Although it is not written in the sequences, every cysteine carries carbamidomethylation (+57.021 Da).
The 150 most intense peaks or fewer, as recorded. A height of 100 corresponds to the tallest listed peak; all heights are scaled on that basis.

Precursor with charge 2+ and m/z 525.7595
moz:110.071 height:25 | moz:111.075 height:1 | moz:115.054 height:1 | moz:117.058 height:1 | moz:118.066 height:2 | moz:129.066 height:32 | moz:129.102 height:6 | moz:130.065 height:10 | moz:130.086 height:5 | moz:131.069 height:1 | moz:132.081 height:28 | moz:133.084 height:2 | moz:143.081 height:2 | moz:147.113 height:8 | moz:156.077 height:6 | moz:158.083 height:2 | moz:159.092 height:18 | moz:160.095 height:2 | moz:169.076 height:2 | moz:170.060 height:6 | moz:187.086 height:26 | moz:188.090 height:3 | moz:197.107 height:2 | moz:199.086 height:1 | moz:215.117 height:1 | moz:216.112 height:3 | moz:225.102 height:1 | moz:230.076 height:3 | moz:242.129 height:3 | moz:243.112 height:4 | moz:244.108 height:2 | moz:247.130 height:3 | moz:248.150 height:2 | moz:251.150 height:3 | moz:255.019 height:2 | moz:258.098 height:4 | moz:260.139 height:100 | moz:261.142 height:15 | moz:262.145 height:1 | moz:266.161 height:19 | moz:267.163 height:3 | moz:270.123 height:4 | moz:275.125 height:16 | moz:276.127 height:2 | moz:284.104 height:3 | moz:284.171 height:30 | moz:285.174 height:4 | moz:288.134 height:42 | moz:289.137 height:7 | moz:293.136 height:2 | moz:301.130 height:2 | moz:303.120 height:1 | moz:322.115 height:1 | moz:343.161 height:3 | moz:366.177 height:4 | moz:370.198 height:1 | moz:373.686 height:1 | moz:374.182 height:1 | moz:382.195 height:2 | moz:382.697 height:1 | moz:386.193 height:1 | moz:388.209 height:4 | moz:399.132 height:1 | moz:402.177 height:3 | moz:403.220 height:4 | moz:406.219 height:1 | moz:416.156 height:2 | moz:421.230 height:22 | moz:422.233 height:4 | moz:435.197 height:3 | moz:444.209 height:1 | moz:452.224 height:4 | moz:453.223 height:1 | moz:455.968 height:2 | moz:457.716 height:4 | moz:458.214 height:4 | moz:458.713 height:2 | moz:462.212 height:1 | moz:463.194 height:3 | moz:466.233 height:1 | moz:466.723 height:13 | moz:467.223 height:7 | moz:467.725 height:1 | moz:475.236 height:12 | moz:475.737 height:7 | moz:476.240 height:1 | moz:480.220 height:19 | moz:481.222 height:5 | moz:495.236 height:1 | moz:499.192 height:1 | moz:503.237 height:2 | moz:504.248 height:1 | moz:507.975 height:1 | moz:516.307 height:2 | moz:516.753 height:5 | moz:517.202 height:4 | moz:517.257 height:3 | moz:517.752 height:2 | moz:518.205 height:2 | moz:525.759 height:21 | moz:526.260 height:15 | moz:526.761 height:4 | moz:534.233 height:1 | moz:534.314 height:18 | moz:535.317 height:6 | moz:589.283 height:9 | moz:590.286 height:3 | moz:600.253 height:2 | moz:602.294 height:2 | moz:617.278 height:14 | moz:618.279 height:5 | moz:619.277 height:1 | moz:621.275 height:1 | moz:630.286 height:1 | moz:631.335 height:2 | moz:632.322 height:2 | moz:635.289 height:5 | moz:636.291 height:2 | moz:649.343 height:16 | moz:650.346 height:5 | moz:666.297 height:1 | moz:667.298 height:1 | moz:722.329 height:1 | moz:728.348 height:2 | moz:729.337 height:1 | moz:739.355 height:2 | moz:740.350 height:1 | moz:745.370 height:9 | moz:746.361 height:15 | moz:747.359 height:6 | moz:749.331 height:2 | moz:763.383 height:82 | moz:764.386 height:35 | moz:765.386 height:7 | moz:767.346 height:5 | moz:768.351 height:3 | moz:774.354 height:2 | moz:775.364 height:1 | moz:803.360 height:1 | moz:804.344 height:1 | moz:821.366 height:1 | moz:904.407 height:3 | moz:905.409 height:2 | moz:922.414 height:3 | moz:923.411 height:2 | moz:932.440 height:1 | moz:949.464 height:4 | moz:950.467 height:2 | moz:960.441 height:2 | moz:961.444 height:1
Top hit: TWNDIHHK [high]
Modified residues: none; Elemental formula: C47H67N15O13; Precursor mass error: +0.2 ppm; Bond coverage: 7 of 7; Precursor neutral mass: 1049.504 Da; Stretches of unproven order: none
Ion assignments:
| m/z | ion |
|---|---|
| 110.071 | H immonium |
| 111.075 | H immonium M+1 |
| 129.102 | y1-H2O |
| 130.086 | y1-NH3 |
| 147.113 | y1 |
| 159.092 | W immonium |
| 160.095 | W immonium M+1 |
| 230.076 | internal-ND |
| 247.130 | internal-HH-CO |
| 251.150 | internal-IH |
| 260.139 | a2 |
| 261.142 | a2 M+1 |
| 262.145 | a2 M+2 |
| 266.161 | y2-H2O |
| 267.163 | y2-H2O M+1 |
| 270.123 | b2-H2O |
| 275.125 | internal-HH |
| 276.127 | internal-HH M+1 |
| 284.171 | y2 |
| 285.174 | y2 M+1 |
| 288.134 | b2 |
| 289.137 | b2 M+1 |
| 301.130 | internal-WN |
| 343.161 | internal-NDI |
| 366.177 | internal-DIH |
| 373.686 | y6-NH3++ |
| 374.182 | a3 |
| 382.195 | y6++ |
| 382.697 | y6++ M+1 |
| 388.209 | internal-IHH |
| 402.177 | b3 |
| 403.220 | y3-H2O |
| 416.156 | internal-WND |
| 421.230 | y3 |
| 422.233 | y3 M+1 |
| 466.233 | y7-H2O++ |
| 466.723 | y7-NH3++ |
| 467.223 | y7-NH3++ M+1 |
| 467.725 | y7-NH3++ M+2 |
| 475.236 | y7++ |
| 475.737 | y7++ M+1 |
| 476.240 | y7++ M+2 |
| 480.220 | internal-NDIH |
| 481.222 | internal-NDIH M+1 |
| 499.192 | b4-H2O |
| 503.237 | internal-DIHH |
| 516.307 | y4-H2O |
| 516.753 | precursor-H2O++ |
| 517.202 | b4 |
| 517.257 | precursor-H2O++ M+1 |
| 518.205 | b4 M+1 |
| 525.759 | precursor++ |
| 526.260 | precursor++ M+1 |
| 526.761 | precursor++ M+2 |
| 534.314 | y4 |
| 535.317 | y4 M+1 |
| 602.294 | a5 |
| 630.286 | b5 |
| 631.335 | y5-H2O |
| 649.343 | y5 |
| 650.346 | y5 M+1 |
| 739.355 | a6 |
| 745.370 | y6-H2O |
| 746.361 | y6-NH3 |
| 747.359 | y6-NH3 M+1 |
| 749.331 | b6-H2O |
| 763.383 | y6 |
| 764.386 | y6 M+1 |
| 765.386 | y6 M+2 |
| 767.346 | b6 |
| 768.351 | b6 M+1 |
| 904.407 | b7 |
| 905.409 | b7 M+1 |
| 932.440 | y7-NH3 |
| 949.464 | y7 |
| 950.467 | y7 M+1 |

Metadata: Material from Homo sapiens was analysed. The spectra were recorded with HCD fragmentation.